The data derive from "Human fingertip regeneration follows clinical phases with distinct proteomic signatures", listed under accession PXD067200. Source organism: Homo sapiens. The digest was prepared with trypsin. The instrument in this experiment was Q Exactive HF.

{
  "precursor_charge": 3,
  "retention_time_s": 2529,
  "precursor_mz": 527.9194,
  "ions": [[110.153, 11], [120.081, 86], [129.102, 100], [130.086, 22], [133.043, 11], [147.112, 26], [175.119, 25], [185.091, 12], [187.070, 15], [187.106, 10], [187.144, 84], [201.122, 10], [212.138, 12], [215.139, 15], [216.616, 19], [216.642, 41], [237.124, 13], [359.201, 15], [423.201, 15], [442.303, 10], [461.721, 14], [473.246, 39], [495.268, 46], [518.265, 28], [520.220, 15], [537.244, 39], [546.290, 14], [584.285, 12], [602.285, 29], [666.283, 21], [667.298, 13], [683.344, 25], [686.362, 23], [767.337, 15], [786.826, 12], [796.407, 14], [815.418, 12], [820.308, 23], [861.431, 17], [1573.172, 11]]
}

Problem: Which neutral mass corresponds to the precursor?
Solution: The calculation (m/z − 1.00728) × 3 returns 1580.736 Da.

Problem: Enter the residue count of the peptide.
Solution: Its length is 13 residues.

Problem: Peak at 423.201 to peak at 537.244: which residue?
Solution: The gap comes to 114.043. The residue that fits is asparagine (N), residue mass 114.043.

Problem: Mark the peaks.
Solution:
y1: 175.12
y3: 423.20
y4: 537.24
y5: 666.28
y6: 767.34
b2: 215.14
b4: 442.30
b6: 686.36
b7: 815.42
y3-CH4SO: 359.20
y4-CH4SO: 473.25
y4-NH3: 520.22
y5-CH4SO: 602.29
a2: 187.14

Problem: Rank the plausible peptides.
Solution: TLKVDEETENTM(ox)R
Est. probability: 99%

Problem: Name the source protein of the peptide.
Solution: Collagen alpha-1(XII) chain (COL12A1, Q99715), residues 1001 to 1013.